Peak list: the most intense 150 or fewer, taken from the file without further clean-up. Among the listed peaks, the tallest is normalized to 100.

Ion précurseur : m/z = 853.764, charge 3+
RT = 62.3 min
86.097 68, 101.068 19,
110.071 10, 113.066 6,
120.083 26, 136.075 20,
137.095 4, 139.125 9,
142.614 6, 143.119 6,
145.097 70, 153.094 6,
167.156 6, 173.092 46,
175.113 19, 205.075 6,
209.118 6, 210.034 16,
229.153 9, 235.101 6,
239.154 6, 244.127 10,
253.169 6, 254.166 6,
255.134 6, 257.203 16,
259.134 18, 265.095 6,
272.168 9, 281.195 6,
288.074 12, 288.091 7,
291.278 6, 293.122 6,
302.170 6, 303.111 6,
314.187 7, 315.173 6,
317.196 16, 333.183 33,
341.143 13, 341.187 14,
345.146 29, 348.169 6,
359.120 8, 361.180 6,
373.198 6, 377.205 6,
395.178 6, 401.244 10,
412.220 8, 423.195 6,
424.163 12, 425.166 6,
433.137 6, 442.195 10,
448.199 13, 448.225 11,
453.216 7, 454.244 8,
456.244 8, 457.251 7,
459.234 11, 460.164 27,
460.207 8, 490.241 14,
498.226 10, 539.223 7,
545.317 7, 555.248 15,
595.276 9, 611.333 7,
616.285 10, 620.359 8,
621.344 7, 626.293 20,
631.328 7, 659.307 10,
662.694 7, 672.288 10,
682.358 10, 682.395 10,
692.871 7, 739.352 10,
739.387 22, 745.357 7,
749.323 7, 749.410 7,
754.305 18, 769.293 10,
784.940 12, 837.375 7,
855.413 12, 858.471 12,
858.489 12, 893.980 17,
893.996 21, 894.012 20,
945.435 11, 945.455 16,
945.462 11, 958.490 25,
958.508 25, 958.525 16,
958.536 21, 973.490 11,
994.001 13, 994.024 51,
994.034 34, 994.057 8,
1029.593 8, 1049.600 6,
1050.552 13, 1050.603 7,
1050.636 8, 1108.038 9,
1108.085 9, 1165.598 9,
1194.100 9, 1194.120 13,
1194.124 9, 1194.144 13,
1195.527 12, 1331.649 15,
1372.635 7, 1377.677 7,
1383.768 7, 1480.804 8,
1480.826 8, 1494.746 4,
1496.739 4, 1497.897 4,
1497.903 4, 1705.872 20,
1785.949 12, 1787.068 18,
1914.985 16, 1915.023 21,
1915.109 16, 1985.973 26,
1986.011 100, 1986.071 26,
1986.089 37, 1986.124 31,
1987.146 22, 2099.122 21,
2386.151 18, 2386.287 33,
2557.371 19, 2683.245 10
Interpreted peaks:
- 86.097: L/I immonium
- 120.083: F immonium
- 145.097: a2
- 173.092: b2
- 315.173: y3-H2O
- 333.183: y3
- 345.146: b4
- 359.120: AGDD internal
- 460.164: b5
- 555.248: b6-H2O
- 692.871: y12²⁺
- 749.323: y6
- 749.410: y13²⁺
- 784.940: y14²⁺
- 858.471: y15²⁺
- 893.980: y16²⁺
- 945.435: y8
- 958.508: y17²⁺
- 994.024: y18²⁺
- 1050.552: y19²⁺
- 1108.085: y20²⁺
- 1165.598: y21²⁺
- 1194.100: y22²⁺
- 1480.804: y13-NH3
Leading candidate: TAGDDIAEAFALLGIRPVWDDASR
Conf.: 0.90
Observed mass: 2558.270 Da

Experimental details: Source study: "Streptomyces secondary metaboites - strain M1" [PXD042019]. The sample comes from Streptomyces globisporus. Experimental condition: strain: M1 (rhizosphere isolate); material: mycelium (intracellular proteins); time: 3 days; extract: tryptic/Lys-C peptides of TCA-precipitated protein. The digesting enzyme was trypsin. Acquisition was done on TripleTOF 5600.